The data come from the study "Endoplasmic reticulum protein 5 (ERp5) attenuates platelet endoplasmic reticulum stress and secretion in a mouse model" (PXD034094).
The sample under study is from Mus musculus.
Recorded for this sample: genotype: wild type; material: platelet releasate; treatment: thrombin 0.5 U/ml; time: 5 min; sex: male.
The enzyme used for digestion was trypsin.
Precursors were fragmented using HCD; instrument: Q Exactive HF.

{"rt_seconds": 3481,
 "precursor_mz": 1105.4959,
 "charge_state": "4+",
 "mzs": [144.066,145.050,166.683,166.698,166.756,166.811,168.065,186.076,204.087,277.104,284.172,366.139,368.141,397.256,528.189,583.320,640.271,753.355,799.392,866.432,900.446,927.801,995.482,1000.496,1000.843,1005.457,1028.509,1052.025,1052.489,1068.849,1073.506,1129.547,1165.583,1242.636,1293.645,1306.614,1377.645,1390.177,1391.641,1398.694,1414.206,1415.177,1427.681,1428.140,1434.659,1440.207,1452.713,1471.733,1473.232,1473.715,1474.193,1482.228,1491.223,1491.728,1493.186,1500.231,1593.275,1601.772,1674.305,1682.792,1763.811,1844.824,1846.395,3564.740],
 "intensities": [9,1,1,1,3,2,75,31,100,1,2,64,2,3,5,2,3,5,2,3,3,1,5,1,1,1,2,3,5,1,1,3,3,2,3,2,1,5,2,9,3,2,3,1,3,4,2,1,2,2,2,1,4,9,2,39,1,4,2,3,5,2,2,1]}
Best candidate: GDTHTQILEGLQFN[Glycan:HexNAc4Hex5]LTQTSEADIHK [90%]
Modifications: an N-glycan of composition HexNAc4Hex5 on N14; Calculated monoisotopic mass: 4417.9542 Da; Backbone bonds with an ion: 15 of 24; Neutral mass: 4417.954 Da
Peak identities: 284.172 (y2) | 397.256 (y3) | 583.320 (y5) | 799.392 (y7) | 900.446 (y8) | 1028.509 (y9) | 1129.547 (y10) | 1242.636 (y11) | 640.271 (b6) | 753.355 (b7) | 866.432 (b8) | 995.482 (b9) | 1052.489 (b10) | 1165.583 (b11) | 1293.645 (b12) | 144.066 (oxonium HexNAc fragment) | 168.065 (oxonium HexNAc-2H2O) | 186.076 (oxonium HexNAc-H2O) | 204.087 (oxonium HexNAc) | 366.139 (oxonium HexHexNAc) | 528.189 (oxonium Hex2HexNAc) | 1000.496 (Y1+++) | 1398.694 (Y0++) | 1500.231 (Y1++) | 1601.772 (Y2++) | 1682.792 (Y3++) | 1763.811 (Y4++) | 1844.824 (Y5++)